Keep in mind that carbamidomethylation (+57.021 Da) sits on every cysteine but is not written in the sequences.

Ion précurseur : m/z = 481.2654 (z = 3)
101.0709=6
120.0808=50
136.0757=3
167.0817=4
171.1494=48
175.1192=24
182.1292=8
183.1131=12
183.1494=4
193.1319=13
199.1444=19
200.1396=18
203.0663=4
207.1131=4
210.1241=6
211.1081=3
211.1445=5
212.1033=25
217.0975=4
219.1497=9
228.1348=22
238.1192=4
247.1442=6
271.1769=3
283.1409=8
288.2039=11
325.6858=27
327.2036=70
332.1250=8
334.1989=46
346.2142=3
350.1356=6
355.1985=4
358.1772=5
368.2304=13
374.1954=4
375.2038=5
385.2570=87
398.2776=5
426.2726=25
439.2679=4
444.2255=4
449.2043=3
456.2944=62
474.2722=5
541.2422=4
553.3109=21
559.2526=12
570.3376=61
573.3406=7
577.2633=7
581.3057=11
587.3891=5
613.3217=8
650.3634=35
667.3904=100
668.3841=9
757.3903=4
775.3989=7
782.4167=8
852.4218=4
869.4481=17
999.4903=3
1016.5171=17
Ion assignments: [(175.1192, "y1"), (288.2039, "y2"), (385.2570, "y3"), (193.1319, "y3 2+"), (456.2944, "y4"), (570.3376, "y5"), (667.3904, "y6"), (334.1989, "y6 2+"), (782.4167, "y7"), (869.4481, "y8"), (1016.5171, "y9"), (199.1444, "b2"), (327.2036, "b3"), (426.2726, "b4"), (573.3406, "b5"), (775.3989, "b7"), (271.1769, "y2-NH3"), (368.2304, "y3-NH3"), (439.2679, "y4-NH3"), (553.3109, "y5-NH3"), (650.3634, "y6-NH3"), (325.6858, "y6-NH3 2+"), (852.4218, "y8-NH3"), (999.4903, "y9-NH3"), (613.3217, "y11-H2O 2+"), (757.3903, "b7-H2O"), (171.1494, "a2"), (398.2776, "a4"), (183.1494, "internal PL-CO"), (200.1396, "internal VQ-CO"), (203.0663, "internal SD"), (211.1445, "internal PL"), (212.1033, "internal PN"), (219.1497, "internal VF-CO"), (228.1348, "internal VQ"), (247.1442, "internal VF"), (283.1409, "internal PNA"), (332.1250, "internal FSD-H2O"), (350.1356, "internal FSD"), (375.2038, "internal QVF"), (449.2043, "internal VFSD"), (474.2722, "internal VQVF"), (101.0709, "Imm-Q"), (120.0808, "Imm-F")]
Sequences that fit:
1. VVQVFSDPNAPLR: 99%
Modifications: none | Molecular formula: C65H104N18O19 | Precursor error: +1.3 ppm | Share of listed intensity explained: 89% | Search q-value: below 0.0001 | Source protein: NAD(P)-binding domain-containing protein (KIW84_075688, A0A9D4ZZT6)

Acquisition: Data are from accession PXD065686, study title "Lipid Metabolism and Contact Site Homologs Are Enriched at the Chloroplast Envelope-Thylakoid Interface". The origin of the sample is Lathyrus oleraceus. Conditions of this sample: material: chloroplast membrane fraction; extract: sucrose gradient membrane fraction, in-gel tryptic digest. Digestion protease: trypsin. MS used: Orbitrap Eclipse.